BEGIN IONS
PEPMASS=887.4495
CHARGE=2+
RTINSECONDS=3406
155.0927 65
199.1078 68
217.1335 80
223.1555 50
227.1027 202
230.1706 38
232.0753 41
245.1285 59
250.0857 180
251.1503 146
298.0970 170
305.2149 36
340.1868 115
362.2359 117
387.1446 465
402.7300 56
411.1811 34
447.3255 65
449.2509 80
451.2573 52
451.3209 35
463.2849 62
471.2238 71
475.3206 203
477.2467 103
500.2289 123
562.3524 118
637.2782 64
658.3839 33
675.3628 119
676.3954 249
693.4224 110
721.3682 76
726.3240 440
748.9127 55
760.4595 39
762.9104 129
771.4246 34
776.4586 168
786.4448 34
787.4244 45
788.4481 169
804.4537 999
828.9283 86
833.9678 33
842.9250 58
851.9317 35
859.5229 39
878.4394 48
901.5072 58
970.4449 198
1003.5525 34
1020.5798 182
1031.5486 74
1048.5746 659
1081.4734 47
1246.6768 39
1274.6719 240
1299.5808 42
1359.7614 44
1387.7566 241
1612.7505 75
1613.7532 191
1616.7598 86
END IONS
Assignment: (+304.21)-GISNQPFPELHC(+57.02)A (almost certain)
Modified residues: a TMTpro tag on the N-terminus and carbamidomethylation on C12 | Mass error: +0.2 ppm | Explained intensity: 82% | Bonds covered: 11 of 12 | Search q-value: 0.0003 | Source protein: 26S proteasome non-ATPase regulatory subunit 5 (Psmd5, Q8BJY1) | Residues: 401-413 | Observed mass: 1772.884 Da | Peptide ends: one end was not made by the enzyme | Order not shown by the fragments: P8-E9
Explained peaks:
b5	804.4537
b7	1048.5746
y3	387.1446
y6	726.3240
b4	676.3954
b10	1387.7566
b9	1274.6719
b2	475.3206
PE internal	227.1027
y8	970.4449
a7	1020.5798
y2	250.0857
HC(+57.02) internal	298.0970
a5	776.4586
LH internal	251.1503
b11(2+)	762.9104
y4	500.2289
b3	562.3524
b1	362.2359
PEL internal	340.1868
PELH internal	477.2467
PF-28 internal	217.1335
PFPELH internal	721.3682
b7-17	1031.5486
PFPE internal	471.2238
PE-28 internal	199.1078
a2	447.3255
PELHC(+57.02) internal	637.2782
PF internal	245.1285
b6	901.5072
b12(2+)	842.9250
LH-28 internal	223.1555
prec-18(2+)	878.4394
y9-17	1081.4734
b5-17	787.4244
a10	1359.7614
y11	1299.5808
y2-18	232.0753
a9	1246.6768
tag ion	305.2149
LHC(+57.02) internal	411.1811
b5-18	786.4448
b4-18	658.3839

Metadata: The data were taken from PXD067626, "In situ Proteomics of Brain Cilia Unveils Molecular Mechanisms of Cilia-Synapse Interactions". The sample under study is from Mus musculus. Conditions of this sample: extract: streptavidin-enriched biotinylated proteins; fraction: fraction 6. The peptides result from digestion with trypsin. The experiment used HCD for fragmentation.